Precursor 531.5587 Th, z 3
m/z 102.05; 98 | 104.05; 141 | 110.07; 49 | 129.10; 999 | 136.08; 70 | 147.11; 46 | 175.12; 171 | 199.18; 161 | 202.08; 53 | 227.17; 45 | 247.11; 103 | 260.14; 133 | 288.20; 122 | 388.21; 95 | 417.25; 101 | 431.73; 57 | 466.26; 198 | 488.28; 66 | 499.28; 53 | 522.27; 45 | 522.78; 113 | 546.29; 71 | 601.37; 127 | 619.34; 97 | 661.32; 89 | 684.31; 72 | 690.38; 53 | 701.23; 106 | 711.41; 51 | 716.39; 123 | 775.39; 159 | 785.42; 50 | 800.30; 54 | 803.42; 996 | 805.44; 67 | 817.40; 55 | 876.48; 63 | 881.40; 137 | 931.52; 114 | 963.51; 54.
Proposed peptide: EYC[+57.0215]HEVNDEELR, 0.90
Mods: carbamidomethylation on C3
Elemental formula: C65H97N19O26S
Bond coverage: 5 of 11
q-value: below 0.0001
Protein's organism: Bacteroides intestinalis
Neutral mass: 1591.654 Da
Order not fixed by the main ion series: E1-N7
Peak annotations: 102.05 = a1+, 110.07 = immonium H, 136.08 = immonium Y, 175.12 = y1+, 288.20 = y2+, 417.25 = y3+, 546.29 = y4+, 661.32 = y5+, 701.23 = b5-H2O+, 800.30 = b6-H2O+

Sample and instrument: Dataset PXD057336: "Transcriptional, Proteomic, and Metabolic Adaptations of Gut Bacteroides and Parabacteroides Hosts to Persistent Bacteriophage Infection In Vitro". enzyme=trypsin. Fragment spectra were generated by HCD and measured on Orbitrap Exploris 480.